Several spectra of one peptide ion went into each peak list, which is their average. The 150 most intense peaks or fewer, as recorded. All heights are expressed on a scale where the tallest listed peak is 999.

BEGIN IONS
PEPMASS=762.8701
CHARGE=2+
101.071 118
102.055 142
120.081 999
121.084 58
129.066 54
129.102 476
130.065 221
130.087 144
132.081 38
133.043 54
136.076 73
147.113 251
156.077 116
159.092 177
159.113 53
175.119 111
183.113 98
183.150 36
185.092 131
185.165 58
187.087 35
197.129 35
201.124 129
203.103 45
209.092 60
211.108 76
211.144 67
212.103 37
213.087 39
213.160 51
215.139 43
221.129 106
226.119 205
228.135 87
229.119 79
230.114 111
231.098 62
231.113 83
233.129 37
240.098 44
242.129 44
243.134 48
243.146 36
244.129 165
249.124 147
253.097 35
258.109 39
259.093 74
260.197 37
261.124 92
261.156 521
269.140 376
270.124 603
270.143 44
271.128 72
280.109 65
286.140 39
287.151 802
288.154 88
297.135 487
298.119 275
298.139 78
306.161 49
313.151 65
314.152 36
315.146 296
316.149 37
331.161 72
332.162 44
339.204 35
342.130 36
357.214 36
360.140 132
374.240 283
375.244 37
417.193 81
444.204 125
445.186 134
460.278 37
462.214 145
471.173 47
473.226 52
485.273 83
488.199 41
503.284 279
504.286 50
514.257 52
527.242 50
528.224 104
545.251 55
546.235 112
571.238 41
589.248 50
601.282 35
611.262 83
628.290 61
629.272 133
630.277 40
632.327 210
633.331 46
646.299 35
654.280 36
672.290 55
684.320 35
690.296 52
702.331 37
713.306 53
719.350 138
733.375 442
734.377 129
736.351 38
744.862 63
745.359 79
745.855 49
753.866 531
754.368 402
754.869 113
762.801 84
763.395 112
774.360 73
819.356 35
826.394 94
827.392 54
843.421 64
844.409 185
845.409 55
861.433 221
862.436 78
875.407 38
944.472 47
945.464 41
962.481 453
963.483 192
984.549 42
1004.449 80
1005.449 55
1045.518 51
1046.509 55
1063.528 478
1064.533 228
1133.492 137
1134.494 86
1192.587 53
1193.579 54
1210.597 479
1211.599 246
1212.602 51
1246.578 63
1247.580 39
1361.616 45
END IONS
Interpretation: QWFTTQTEELNK
ID confidence: high, 99%
Modified residues: none | Molecular formula: C68H101N17O23 | Share of listed intensity explained: 72% | Protein's organism: Homo sapiens | Order taken from the database: Q1-W2
Explained peaks: a1 (101.071); Imm-E (102.055); Imm-F (120.081); Imm-F isotope (121.084); y1-H2O (129.102); y1-NH3 (130.087); y1 (147.113); Imm-W (159.092); int. TT-H2O (185.092); int. TT (203.103); int. TQ-H2O (212.103); int. TE-H2O (213.087); int. EL-CO (215.139); int. FT-CO (221.129); int. LN (228.135); int. TQ (230.114); int. TE (231.098); int. FT-H2O (231.113); int. EL (243.134); y2-H2O (243.146); y2-NH3 (244.129); int. FT (249.124); int. EE (259.093); y2 (261.156); a2 (287.151); a2 isotope (288.154); b2-H2O (297.135); b2-NH3 (298.119); b2-H2O isotope (298.139); int. TTQ-H2O (313.151); b2 (315.146); b2 isotope (316.149); int. TTQ (331.161); int. TEE-H2O (342.130); y3-NH3 (357.214); int. TEE (360.140); y3 (374.240); y3 isotope (375.244); b3-H2O (444.204); b3-NH3 (445.186); b3 (462.214); y8-NH3 2+ (473.226); y4-H2O (485.273); int. QTEE (488.199); y4 (503.284); y4 isotope (504.286); b4-H2O (545.251); b4-NH3 (546.235); y5 (632.327); y5 isotope (633.331); b5-H2O (646.299); y6 (733.375); y6 isotope (734.377); precursor-H2O 2+ (753.866); precursor-H2O 2+ isotope (754.368); precursor-H2O 2+ 2nd isotope (754.869); b6-H2O (774.360); y7-H2O (843.421); y7-NH3 (844.409); y7-NH3 isotope (845.409); y7 (861.433); y7 isotope (862.436); b7-H2O (875.407); y8-H2O (944.472); y8-H2O isotope (945.464); y8 (962.481); y8 isotope (963.483); b8-H2O (1004.449); b8-H2O isotope (1005.449); y9-H2O (1045.518); y9-NH3 (1046.509); y9 (1063.528); y9 isotope (1064.533); b9-H2O (1133.492); b9-H2O isotope (1134.494); y10-H2O (1192.587); y10-NH3 (1193.579); y10 (1210.597); y10 isotope (1211.599); y10 2nd isotope (1212.602); b10-H2O (1246.578); b10-H2O isotope (1247.580); b11-NH3 (1361.616)

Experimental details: Sample origin: Homo sapiens. Fragmentation mode: HCD.